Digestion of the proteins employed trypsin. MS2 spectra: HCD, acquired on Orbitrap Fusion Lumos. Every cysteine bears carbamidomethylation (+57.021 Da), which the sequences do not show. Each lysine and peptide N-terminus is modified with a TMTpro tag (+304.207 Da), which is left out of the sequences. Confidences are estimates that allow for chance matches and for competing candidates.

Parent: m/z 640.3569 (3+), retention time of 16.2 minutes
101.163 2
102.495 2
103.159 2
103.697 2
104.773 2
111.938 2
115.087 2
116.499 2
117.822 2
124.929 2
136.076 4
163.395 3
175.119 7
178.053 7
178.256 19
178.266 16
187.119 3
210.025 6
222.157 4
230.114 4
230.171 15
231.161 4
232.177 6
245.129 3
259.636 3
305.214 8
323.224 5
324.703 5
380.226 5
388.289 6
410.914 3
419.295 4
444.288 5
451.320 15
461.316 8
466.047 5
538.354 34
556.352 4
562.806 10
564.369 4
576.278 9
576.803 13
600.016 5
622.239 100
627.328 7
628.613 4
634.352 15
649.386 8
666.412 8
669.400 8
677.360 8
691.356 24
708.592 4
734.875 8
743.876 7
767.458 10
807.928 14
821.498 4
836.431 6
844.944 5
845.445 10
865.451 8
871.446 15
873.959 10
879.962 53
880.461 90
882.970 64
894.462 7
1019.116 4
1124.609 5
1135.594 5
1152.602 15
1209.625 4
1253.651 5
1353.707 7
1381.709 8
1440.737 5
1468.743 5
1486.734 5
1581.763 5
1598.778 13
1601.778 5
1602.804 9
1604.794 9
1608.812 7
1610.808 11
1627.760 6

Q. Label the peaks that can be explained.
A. [(451.320, "y1 +K"), (538.354, "y2 +S"), (666.412, "y3 +Q"), (767.458, "y4 +T"), (461.316, "b1 +R"), (231.161, "b1++"), (1152.602, "b7"), (576.803, "b7++"), (1253.651, "b8 +T"), (627.328, "b8++"), (1381.709, "b9 +Q"), (691.356, "b9++"), (1468.743, "b10 +S"), (734.875, "b10++"), (649.386, "y3-NH3"), (324.703, "y3-H2O++"), (1440.737, "y10-H2O"), (669.400, "b3-NH3"), (1124.609, "a7"), (1353.707, "a9"), (634.352, "p-H2O+++"), (136.076, "imm(Y)"), (305.214, "whole tag")]

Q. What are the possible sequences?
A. RPQYSSETQSK (99%)